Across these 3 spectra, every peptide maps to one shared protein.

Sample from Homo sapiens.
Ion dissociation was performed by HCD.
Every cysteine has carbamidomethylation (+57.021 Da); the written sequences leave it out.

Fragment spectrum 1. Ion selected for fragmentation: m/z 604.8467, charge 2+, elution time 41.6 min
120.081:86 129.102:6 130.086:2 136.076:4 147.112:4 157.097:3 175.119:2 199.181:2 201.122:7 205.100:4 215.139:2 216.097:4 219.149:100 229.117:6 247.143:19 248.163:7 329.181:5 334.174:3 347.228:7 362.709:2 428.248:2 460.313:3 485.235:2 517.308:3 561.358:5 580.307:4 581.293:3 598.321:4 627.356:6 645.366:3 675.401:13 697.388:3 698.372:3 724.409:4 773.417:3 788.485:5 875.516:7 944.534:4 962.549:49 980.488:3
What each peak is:
* 147.112 = y1 +K
* 248.163 = y2 +T
* 347.228 = y3 +V
* 460.313 = y4 +L
* 561.358 = y5 +T
* 675.401 = y6 +N
* 788.485 = y7 +I
* 875.516 = y8 +S
* 962.549 = y9 +S
* 247.143 = b2 +FV
* 334.174 = b3 +S
* 129.102 = y1-H2O
* 130.086 = y1-NH3
* 944.534 = y9-H2O
* 219.149 = a2
* 201.122 = SI internal
* 215.139 = TL internal
* 216.097 = NT internal
* 329.181 = INT internal
* 428.248 = NTLV internal
* 120.081 = imm(F)
Candidates, best first:
  FVSSINTLVTK: 0.99

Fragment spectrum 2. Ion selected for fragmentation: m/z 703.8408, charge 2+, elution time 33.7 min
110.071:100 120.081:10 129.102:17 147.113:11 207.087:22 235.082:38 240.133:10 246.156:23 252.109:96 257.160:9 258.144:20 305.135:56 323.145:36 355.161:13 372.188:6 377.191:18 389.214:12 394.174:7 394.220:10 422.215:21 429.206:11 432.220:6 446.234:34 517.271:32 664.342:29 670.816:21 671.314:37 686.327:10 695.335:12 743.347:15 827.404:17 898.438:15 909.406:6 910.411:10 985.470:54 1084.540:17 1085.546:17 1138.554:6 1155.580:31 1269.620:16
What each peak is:
* 147.113 = y1 +K
* 389.214 = y3 +NQ
* 446.234 = y4 +G
* 517.271 = y5 +A
* 664.342 = y6 +F
* 827.404 = y7 +Y
* 898.438 = y8 +A
* 985.470 = y9 +S
* 1084.540 = y10 +V
* 1155.580 = y11 +A
* 1269.620 = y12 +N
* 252.109 = b2 +HN
* 323.145 = b3 +A
* 422.215 = b4 +V
* 743.347 = b7 +SAY
* 129.102 = y1-H2O
* 257.160 = y2-H2O
* 258.144 = y2-NH3
* 372.188 = y3-NH3
* 429.206 = y4-NH3
* 1138.554 = y11-NH3
* 235.082 = b2-NH3
* 305.135 = b3-H2O
* 394.220 = a4
* 695.335 = parent-NH3++
* 110.071 = imm(H)
* 120.081 = imm(F)
* 1085.546 = y10 M+1
Candidates, best first:
  HNAVSAYFAGNQK: 0.99

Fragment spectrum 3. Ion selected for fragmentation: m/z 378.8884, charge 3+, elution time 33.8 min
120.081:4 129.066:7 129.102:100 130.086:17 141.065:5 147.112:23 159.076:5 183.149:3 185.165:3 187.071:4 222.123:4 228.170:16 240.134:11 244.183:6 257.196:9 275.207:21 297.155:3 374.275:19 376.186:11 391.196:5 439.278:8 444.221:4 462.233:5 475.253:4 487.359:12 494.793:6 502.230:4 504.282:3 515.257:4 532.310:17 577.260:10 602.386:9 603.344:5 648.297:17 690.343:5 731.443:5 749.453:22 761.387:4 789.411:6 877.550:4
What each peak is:
* 147.112 = y1 +K
* 275.207 = y2 +K
* 374.275 = y3 +V
* 487.359 = y4 +I
* 244.183 = y4++
* 602.386 = y5 +D
* 749.453 = y6 +F
* 877.550 = y7 +K
* 439.278 = y7++
* 532.310 = y9++ +GE
* 129.066 = b2 +AG
* 648.297 = b6
* 761.387 = b7 +I
* 129.102 = y1-H2O
* 130.086 = y1-NH3
* 257.196 = y2-H2O
* 731.443 = y6-H2O
* 494.793 = y8-H2O++
* 515.257 = b5-H2O
* 159.076 = GE-CO internal
* 187.071 = GE internal
* 228.170 = VK internal
* 376.186 = FDI internal
* 391.196 = KFD internal
* 462.233 = GEKF internal
* 475.253 = FDIV internal
* 504.282 = KFDI internal
* 120.081 = imm(F)
Candidates, best first:
  AGEKFDIVKK: 0.99

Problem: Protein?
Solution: Arfaptin-2 (ARFIP2, P53365).

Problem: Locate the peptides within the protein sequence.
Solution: AGEKFDIVKK (89-98), FVSSINTLVTK (206-216), HNAVSAYFAGNQK (302-314).

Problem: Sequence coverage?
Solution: The coverage comes to 34 of 341 residues, or 10%.